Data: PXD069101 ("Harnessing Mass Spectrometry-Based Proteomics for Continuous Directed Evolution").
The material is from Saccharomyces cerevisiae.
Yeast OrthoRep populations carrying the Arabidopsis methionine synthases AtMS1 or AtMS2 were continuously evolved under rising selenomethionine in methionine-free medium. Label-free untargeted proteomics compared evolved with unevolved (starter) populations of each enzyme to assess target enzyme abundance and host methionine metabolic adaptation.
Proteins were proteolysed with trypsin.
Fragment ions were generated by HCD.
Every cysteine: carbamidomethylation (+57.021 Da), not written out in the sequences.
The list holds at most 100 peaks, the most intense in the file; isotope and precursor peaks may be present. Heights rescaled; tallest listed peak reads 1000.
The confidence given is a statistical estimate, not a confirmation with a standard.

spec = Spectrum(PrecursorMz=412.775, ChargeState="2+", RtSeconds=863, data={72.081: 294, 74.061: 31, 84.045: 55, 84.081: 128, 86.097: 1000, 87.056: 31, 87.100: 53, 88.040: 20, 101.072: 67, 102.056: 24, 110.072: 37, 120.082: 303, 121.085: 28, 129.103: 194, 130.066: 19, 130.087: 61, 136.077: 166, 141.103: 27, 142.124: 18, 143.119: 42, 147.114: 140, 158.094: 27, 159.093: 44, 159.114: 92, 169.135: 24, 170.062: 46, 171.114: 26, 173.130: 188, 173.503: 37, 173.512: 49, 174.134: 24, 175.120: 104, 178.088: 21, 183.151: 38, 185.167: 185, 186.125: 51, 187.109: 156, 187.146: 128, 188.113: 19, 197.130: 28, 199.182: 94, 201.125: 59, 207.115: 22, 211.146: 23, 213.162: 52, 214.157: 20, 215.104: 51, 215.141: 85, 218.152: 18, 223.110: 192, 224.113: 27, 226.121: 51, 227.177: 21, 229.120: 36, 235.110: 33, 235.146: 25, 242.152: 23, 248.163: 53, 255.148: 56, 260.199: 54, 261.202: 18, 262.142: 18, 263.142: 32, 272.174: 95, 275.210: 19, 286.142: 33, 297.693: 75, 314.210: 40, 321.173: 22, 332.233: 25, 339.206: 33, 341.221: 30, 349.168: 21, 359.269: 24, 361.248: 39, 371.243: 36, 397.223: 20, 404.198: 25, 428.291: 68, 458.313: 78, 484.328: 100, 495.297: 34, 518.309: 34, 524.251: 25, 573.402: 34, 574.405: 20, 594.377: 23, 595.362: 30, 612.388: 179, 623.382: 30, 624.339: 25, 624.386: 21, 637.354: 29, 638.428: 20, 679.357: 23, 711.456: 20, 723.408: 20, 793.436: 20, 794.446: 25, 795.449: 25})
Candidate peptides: {"LVQLVPR": "high"}
Modified residues: none | Theoretical neutral mass: 823.5280 Da | Explained intensity: 37% | Backbone bonds with an ion: 6 of 6 | Protein's organism: Saccharomyces cerevisiae | Observed mass: 823.535 Da | Residues whose order the peaks leave open: none
Marked peaks: y1 at 175.120, y2 at 272.174, y3 at 371.243, y4 at 484.328, y5 at 612.388, y6 at 711.456, b2 at 213.162, b3 at 341.221, y1-NH3 at 158.094, y2-NH3 at 255.148, y5-NH3 at 595.362, a2 at 185.167, imm. V at 72.081, imm. Q-NH3 at 84.045, imm. L/I at 86.097, imm. Q at 101.072, imm. L/I iso1 at 87.100